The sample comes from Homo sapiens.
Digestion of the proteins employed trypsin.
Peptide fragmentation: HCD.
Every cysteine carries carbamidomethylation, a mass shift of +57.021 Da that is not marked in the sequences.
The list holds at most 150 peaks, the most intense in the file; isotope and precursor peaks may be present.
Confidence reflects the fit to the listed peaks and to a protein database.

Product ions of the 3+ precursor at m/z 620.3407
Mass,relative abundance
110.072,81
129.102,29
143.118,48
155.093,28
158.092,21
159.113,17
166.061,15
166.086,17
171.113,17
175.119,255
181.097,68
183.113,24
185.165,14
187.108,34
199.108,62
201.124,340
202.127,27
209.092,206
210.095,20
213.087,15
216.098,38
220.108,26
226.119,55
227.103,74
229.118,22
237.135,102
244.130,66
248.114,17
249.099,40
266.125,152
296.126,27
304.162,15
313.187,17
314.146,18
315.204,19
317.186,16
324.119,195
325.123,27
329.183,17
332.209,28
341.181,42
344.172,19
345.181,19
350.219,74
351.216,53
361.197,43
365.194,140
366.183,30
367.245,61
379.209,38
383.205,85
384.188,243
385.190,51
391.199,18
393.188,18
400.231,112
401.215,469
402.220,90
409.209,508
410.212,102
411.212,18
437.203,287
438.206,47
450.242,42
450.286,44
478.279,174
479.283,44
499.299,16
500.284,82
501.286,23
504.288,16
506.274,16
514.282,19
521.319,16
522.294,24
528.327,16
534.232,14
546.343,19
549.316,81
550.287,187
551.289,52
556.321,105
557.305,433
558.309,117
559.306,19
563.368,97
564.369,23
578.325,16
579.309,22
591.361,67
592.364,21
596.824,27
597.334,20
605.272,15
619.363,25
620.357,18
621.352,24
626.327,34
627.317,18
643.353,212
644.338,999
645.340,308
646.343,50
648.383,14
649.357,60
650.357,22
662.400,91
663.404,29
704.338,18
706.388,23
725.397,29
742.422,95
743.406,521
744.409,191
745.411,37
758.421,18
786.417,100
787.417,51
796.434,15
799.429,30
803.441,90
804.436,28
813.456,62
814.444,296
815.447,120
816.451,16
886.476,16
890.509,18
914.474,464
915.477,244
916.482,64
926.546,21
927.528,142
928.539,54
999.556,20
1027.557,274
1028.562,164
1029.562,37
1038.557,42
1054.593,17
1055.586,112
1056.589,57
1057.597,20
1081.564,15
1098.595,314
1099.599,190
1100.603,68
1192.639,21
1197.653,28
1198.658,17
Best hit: EPDILVHQLAVSGVPQ[Deamidated]R
Reliability: 99%
Precursor mass error: +2.9 ppm; Explained intensity: 76%; Bond coverage: 12 of 16; Protein: Transketolase-like protein 2 (TKTL2, Q9H0I9); Location: 583-599; Residues the ladder does not order: E1-P2, D3-V6
Peak annotations:
  110.07 imm. H
  143.12 internal AV-CO
  158.09 y(1)-NH3
  159.11 internal VS-CO
  171.11 internal AV
  175.12 y(1)
  187.11 internal VS
  199.11 a(2)
  201.12 internal DI-CO
  202.13 internal DI-CO isotope
  209.09 b(2)-H2O
  210.10 b(2)-H2O isotope
  213.09 internal PD
  226.12 internal VSG-H2O
  227.10 b(2)
  229.12 internal DI
  237.14 internal VH
  244.13 internal VSG
  266.13 internal HQ
  304.16 y(2)
  313.19 internal QLA
  324.12 b(3)-H2O
  325.12 b(3)-H2O isotope
  341.18 internal SGVP
  350.22 internal LVH
  365.19 internal VHQ
  379.21 internal HQL
  383.21 y(3)-H2O
  384.19 y(3)-NH3
  385.19 y(3)-NH3 isotope
  401.22 y(3)
  402.22 y(3) isotope
  437.20 b(4)-H2O
  438.21 b(4)-H2O isotope
  478.28 internal LVHQ
  479.28 internal LVHQ isotope
  500.28 y(4)
  501.29 y(4) isotope
  514.28 b(9)-H2O++
  550.29 b(5)-H2O
  551.29 b(5)-H2O isotope
  557.31 y(5)
  558.31 y(5) isotope
  596.82 y(11)++
  626.33 y(6)-H2O
  627.32 y(6)-NH3
  644.34 y(6)
  645.34 y(6) isotope
  646.34 y(6) 2nd isotope
  649.36 b(6)-H2O
  650.36 b(6)-H2O isotope
  725.40 y(7)-H2O
  743.41 y(7)
  744.41 y(7) isotope
  745.41 y(7) 2nd isotope
  786.42 b(7)-H2O
  787.42 b(7)-H2O isotope
  796.43 y(8)-H2O
  814.44 y(8)
  815.45 y(8) isotope
  816.45 y(8) 2nd isotope
  914.47 b(8)-H2O
  915.48 b(8)-H2O isotope
  916.48 b(8)-H2O 2nd isotope
  927.53 y(9)
  928.54 y(9) isotope
  1027.56 b(9)-H2O
  1028.56 b(9)-H2O isotope
  1029.56 b(9)-H2O 2nd isotope
  1038.56 y(10)-NH3
  1055.59 y(10)
  1056.59 y(10) isotope
  1057.60 y(10) 2nd isotope
  1098.60 b(10)-H2O
  1099.60 b(10)-H2O isotope
  1100.60 b(10)-H2O 2nd isotope
  1192.64 y(11)